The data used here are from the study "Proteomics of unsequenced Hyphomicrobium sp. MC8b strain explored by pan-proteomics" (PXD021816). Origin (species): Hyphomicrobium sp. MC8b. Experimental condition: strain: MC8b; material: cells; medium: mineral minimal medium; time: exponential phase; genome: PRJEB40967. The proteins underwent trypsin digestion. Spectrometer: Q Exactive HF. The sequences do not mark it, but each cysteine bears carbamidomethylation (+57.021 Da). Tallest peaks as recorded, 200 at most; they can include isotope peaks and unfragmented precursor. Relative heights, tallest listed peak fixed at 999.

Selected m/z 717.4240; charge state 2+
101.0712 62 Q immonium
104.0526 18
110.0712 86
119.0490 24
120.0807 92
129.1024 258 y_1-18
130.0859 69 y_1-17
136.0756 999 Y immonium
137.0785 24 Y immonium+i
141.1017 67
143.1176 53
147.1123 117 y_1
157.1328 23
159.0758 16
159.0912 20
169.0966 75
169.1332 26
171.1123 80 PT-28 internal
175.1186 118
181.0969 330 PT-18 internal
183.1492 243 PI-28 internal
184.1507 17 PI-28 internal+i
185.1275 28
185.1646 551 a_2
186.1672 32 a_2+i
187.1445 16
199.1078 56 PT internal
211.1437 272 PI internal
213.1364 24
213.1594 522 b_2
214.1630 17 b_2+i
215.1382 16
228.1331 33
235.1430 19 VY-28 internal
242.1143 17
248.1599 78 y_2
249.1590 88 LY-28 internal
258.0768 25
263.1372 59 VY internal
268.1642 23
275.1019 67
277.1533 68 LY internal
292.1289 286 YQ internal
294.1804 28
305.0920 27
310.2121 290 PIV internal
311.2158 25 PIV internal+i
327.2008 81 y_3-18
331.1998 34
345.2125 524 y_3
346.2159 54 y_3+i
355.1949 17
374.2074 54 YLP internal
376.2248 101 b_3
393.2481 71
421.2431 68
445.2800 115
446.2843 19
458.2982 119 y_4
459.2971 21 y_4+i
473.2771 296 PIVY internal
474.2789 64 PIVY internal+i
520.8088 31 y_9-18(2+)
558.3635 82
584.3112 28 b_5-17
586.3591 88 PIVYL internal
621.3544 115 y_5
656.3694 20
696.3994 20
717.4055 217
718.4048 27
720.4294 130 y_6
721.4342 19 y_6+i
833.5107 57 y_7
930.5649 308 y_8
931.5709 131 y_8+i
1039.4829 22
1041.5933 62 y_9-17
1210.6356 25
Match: VLYQPIVYLPTK
Probability correct: 99%
Chemical formula: C71H112N14O17
Error: +0.3 ppm
Explained intensity: 81%
Bonds covered: 10 of 11
Measured neutral mass: 1432.833 Da